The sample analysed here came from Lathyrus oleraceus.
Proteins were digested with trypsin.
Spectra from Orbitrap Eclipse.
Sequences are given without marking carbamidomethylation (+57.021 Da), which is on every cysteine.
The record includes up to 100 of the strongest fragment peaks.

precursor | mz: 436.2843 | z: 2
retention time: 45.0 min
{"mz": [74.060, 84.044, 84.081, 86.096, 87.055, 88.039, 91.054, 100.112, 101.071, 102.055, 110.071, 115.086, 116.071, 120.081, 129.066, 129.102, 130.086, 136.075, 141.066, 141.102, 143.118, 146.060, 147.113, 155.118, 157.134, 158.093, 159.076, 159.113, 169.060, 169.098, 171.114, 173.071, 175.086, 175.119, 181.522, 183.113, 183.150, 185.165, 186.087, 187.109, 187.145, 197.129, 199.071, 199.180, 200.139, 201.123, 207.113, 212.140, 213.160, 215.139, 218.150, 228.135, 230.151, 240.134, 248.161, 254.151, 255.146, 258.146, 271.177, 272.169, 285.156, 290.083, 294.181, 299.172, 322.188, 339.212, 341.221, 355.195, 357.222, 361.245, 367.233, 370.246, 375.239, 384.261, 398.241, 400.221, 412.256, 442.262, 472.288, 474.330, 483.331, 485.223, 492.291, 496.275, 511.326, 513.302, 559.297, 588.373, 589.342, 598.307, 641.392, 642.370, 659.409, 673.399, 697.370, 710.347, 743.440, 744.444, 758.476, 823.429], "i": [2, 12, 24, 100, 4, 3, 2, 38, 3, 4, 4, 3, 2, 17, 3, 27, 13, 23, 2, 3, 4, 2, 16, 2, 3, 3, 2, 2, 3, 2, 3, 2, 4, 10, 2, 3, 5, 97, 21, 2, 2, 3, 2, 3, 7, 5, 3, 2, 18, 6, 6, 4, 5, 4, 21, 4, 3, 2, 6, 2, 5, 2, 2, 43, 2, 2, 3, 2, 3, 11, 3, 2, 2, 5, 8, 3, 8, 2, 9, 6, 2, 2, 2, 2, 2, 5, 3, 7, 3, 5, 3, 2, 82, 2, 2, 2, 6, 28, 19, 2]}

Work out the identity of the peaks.
147.113 (y1) | 248.161 (y2) | 361.245 (y3) | 474.330 (y4) | 588.373 (y5) | 659.409 (y6) | 758.476 (y7) | 213.160 (b2) | 398.241 (b4) | 511.326 (b5) | 129.102 (y1-H2O) | 130.086 (y1-NH3) | 230.151 (y2-H2O) | 641.392 (y6-H2O) | 185.165 (a2) | 370.246 (a4) | 483.331 (a5) | 143.118 (VA-CO internal) | 158.093 (AN-CO internal) | 171.114 (VA internal) | 186.087 (AN internal) | 187.145 (IT-CO internal) | 197.129 (IT-H2O internal) | 200.139 (NL-CO internal) | 215.139 (IT internal) | 228.135 (NL internal) | 285.156 (VAN internal) | 299.172 (ANL internal) | 341.221 (NLI internal) | 412.256 (ANLI internal) | 74.060 (imm. T) | 84.081 (imm. K-NH3) | 86.096 (imm. L/I) | 87.055 (imm. N)

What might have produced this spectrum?
LVANLITK
Estimated confidence: almost certain, 99%

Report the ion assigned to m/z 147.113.
The peak at m/z 147.113 is the ion y1, which here means the last residue (K), charge 1+.

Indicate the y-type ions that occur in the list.
y1, y2, y3, y4, y5, y6 and y7.